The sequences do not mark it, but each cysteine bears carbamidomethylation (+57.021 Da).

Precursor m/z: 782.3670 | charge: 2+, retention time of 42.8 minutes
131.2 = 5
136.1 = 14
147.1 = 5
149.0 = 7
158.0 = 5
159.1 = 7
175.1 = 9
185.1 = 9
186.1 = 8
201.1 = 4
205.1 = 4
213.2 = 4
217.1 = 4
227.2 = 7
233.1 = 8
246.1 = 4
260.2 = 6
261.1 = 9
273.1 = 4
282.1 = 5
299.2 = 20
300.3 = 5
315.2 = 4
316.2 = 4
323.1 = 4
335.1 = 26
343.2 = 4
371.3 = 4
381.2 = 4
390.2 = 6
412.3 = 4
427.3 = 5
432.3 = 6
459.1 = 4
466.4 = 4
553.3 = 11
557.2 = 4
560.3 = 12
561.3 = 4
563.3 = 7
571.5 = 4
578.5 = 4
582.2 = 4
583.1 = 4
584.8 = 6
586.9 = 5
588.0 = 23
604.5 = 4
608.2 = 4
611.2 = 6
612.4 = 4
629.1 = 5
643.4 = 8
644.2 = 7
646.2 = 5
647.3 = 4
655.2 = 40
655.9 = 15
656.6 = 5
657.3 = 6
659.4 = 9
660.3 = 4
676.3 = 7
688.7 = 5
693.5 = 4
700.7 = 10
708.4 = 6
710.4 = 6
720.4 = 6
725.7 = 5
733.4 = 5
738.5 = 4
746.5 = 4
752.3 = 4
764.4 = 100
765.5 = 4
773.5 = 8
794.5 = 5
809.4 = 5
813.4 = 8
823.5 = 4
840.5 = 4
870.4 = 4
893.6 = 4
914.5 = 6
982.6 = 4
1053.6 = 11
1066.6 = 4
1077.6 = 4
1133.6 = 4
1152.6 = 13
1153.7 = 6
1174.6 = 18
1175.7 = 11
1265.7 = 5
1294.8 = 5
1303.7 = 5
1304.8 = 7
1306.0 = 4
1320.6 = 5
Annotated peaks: 175.1 [y1] | 233.1 [a2] | 261.1 [b2] | 335.1 [y2] | 390.2 [b3] | 459.1 [a4] | 563.3 [y4] | 588.0 [y9²⁺] | 643.4 [y10-H2O²⁺] | 676.3 [y5] | 700.7 [y11²⁺] | 733.4 [b6-H2O] | 773.5 [precursor-H2O²⁺] | 813.4 [y6] | 870.4 [b7-H2O] | 914.5 [y7] | 1077.6 [y8] | 1174.6 [y9] | 1175.7 [y9 isotope]
Possible peptides: {"YPEPYTHIIDCR": "very high"}
Elemental formula: C70H102N18O21S; Calculated mass: 1562.7188 Da; Explained intensity: 24%; Backbone bonds with an ion: 10 of 11; Protein: Rhodanese domain-containing protein (Tb06.30P15.560, Q586G5); Protein's organism: Trypanosoma brucei; Residues the ladder does not order: I9-D10

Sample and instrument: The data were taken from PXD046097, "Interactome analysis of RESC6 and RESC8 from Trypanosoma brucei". Organism of origin: Trypanosoma brucei. Biotin labelling (100 µM, 20 min), mitochondrial isolation, streptavidin bead pulldown, SDS-aided on-bead precipitation and trypsin digestion; nano-LC on a 65 cm CSH C18 column, Orbitrap Fusion Lumos, DDA with HCD and ion trap MS2. Experimental condition: strain: procyclic form 29-13; material: mitochondrial extract; extract: streptavidin pulldown of biotinylated proteins; genotype: RESC6-TurboID, RESC14 RNAi. Proteins were proteolysed with trypsin. The measurements used Orbitrap Fusion Lumos as the mass spectrometer and HCD for fragmentation. Fragment m/z values are accurate only to about 0.5.